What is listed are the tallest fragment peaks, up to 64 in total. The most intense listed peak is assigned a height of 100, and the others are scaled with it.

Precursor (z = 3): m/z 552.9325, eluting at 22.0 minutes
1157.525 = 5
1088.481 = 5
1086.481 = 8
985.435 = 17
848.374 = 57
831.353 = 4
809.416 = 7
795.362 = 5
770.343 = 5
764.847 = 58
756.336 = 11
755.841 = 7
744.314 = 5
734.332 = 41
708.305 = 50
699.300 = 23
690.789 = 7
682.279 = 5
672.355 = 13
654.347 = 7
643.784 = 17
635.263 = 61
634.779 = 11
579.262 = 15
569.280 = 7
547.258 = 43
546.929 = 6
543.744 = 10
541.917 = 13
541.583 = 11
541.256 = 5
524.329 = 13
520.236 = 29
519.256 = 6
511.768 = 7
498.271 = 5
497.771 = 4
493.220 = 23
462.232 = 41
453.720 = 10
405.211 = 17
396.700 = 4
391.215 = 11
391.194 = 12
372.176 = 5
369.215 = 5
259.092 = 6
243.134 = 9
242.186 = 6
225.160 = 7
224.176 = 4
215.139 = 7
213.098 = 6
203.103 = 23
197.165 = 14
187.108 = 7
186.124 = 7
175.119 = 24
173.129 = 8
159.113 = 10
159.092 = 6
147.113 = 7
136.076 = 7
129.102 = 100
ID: KLEEATHNVDESER
How sure: very strong, 99%
Could also be: none found
PTMs: none
Elemental formula: C67H109N21O28
Matched intensity: 70%
Cleavages seen: 12 of 13
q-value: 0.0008
Protein: Tropomyosin isoforms a/b/d/f (lev-11, Q22866)
Location: 112-125
Taxon: Caenorhabditis elegans
Specificity: one end was not made by the enzyme
Stretches of unproven order: S12-E13
Fragment annotation: 175.119 [y1], 215.139 [int LE-CO], 224.176 [b2-H2O], 225.160 [b2-NH3], 242.186 [b2], 243.134 [int LE], 259.092 [int EE], 372.176 [int LEE], 391.194 [y3], 396.700 [b7-NH3++], 405.211 [b7++], 453.720 [b8-NH3++], 462.232 [b8++], 493.220 [y8++], 511.768 [b9++], 520.236 [y4], 543.744 [y9++], 546.929 [parent-H2O+++], 547.258 [parent-NH3+++], 569.280 [b10++], 579.262 [y10++], 634.779 [y11-H2O++], 635.263 [y5], 643.784 [y11++], 654.347 [b6-H2O], 672.355 [b6], 699.300 [y12-H2O++], 708.305 [y12++], 734.332 [y6], 755.841 [y13-H2O++], 756.336 [y13-NH3++], 764.847 [y13++], 809.416 [b7], 831.353 [y7-NH3], 848.374 [y7], 985.435 [y8], 1086.481 [y9], 1157.525 [y10]

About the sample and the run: This one is from Caenorhabditis elegans. Study of how proteasome loss changes ubiquitinated peptides in young adult Caenorhabditis elegans. Day-5 adult worms were fed control vector RNAi or rpn-6 RNAi, and diGly-modified peptides were enriched and quantified label-free. Conditions of this sample: material: whole worms; genotype: wild type; time: day 5 of adulthood; extract: diGly (K-ε-GG) peptide enrichment; treatment: vector RNAi (control). Proteins were cut into peptides with trypsin. Recorded with HCD fragmentation (instrument: Q Exactive HF).